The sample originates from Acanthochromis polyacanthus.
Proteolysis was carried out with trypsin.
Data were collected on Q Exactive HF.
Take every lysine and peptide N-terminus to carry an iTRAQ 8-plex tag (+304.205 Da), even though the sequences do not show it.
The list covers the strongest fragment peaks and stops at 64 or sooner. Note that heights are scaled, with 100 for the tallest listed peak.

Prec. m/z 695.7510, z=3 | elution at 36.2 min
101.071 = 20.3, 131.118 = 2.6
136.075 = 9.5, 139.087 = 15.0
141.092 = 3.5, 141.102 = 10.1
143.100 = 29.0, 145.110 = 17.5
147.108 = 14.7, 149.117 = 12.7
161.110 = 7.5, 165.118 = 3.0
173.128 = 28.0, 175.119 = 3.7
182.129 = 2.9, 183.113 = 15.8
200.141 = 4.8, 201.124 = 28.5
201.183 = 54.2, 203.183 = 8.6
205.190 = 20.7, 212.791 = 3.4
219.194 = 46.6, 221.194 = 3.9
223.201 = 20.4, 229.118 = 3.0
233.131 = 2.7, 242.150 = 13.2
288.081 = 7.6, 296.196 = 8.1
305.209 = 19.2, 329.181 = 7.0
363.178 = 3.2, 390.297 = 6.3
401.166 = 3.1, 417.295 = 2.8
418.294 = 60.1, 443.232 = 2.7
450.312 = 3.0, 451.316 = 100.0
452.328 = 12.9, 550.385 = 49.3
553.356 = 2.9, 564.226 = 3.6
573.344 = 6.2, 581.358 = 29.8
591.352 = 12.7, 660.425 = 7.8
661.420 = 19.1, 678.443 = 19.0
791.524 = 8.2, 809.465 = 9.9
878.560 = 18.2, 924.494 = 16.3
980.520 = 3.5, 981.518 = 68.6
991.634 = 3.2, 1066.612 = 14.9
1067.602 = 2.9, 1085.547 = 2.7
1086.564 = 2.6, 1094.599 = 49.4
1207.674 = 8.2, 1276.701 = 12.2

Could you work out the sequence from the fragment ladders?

The precursor m/z of 695.7510 at charge 3+ translates to a neutral mass of 2084.231 Da.

For the y series, read from the C-terminus and start from water plus a proton (19.018):
y1 451.316: +432.298 = K(+304.21)
y2 550.385: +99.069 = V
y3 678.443: +128.058 = Q
y4 791.524: +113.081 = L/I
y5 878.560: +87.036 = S
y6 991.634: +113.074 = L/I
Difference between MH+ and the last y ion: 1093.60 = a gap, left open

b ladder from the N-terminus, baseline proton = 1.007:
b1 418.294: +417.287 = L/I with the terminal +304.21
b2 581.358: +163.064 = Y
b4 809.465: +228.107 = a gap consistent with D + L/I, or E + V, or M + P
b5 924.494: +115.029 = D
b6 981.518: +57.024 = G
b7 1094.599: +113.081 = L/I
b8 1207.674: +113.075 = L/I

The steps fix LY<228.107>DGLLSLQVK, where a mass stands for residues that they leave open. L is written for L/I.

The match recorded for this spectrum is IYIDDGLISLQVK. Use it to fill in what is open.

The gap of 228.107 is ID, calculated 228.111.
Total: 2084.234 Da calculated, 2084.231 Da from the precursor.

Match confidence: 0.99
Assignments:
- 451.316: y1+
- 550.385: y2+
- 678.443: y3+
- 791.524: y4+
- 878.560: y5+
- 991.634: y6+
- 418.294: b1+
- 581.358: b2+
- 809.465: b4+
- 924.494: b5+
- 981.518: b6+
- 1094.599: b7+
- 1207.674: b8+
- 661.420: y3-NH3+
- 1276.701: b9-H2O+
- 390.297: a1+
- 553.356: a2+
- 173.128: internal IS-CO
- 183.113: internal IS-H2O
- 201.124: internal IS
- 229.118: internal ID
- 242.150: internal LQ
- 288.081: internal DDG
- 329.181: internal SLQ
- 401.166: internal IDDG
- 101.071: immonium Q
- 136.075: immonium Y
- 305.209: whole tag